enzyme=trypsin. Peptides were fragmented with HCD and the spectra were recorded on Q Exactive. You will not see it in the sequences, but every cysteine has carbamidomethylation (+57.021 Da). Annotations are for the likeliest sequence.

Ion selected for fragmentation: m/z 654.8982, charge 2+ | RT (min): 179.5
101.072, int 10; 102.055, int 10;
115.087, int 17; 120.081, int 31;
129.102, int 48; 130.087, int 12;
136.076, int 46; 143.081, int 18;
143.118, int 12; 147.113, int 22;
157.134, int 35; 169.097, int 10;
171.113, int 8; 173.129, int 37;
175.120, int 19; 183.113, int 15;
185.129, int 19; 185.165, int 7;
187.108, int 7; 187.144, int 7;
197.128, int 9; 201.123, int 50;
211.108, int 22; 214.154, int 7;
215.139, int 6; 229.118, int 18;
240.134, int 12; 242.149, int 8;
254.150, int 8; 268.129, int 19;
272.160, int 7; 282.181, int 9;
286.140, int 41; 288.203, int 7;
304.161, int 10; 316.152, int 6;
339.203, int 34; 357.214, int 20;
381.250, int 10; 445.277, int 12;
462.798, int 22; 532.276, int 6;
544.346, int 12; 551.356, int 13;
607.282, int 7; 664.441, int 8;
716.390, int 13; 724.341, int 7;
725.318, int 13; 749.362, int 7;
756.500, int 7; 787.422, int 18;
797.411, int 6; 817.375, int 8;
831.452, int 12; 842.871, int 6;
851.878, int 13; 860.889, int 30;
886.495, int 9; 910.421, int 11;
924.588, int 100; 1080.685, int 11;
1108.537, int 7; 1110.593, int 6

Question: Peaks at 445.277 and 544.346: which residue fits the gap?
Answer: The step is 99.069; valine (V) has residue mass 99.068 and matches it.

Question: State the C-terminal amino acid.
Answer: Lysine, K.

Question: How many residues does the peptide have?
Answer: It has 13 residues.

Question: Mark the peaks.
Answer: 147.113 -> y1; 445.277 -> y4; 544.346 -> y5; 756.500 -> y7; 924.588 -> y9; 462.798 -> y9++; 1080.685 -> y11; 229.118 -> b2; 286.140 -> b3; 129.102 -> y1-H2O; 130.087 -> y1-NH3; 357.214 -> y3-NH3; 211.108 -> b2-H2O; 268.129 -> b3-H2O; 102.055 -> a1; 201.123 -> a2; 254.150 -> int. GVP; 282.181 -> int. PAL; 381.250 -> int. VPAL; 551.356 -> int. PALVVA

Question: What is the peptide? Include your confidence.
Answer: Q[+0.9840]VGVPALVVALNK, very high

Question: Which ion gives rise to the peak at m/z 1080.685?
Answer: That's y11 at m/z 1080.685, in other words the last 11 residues (GVPALVVALNK), charge 1+.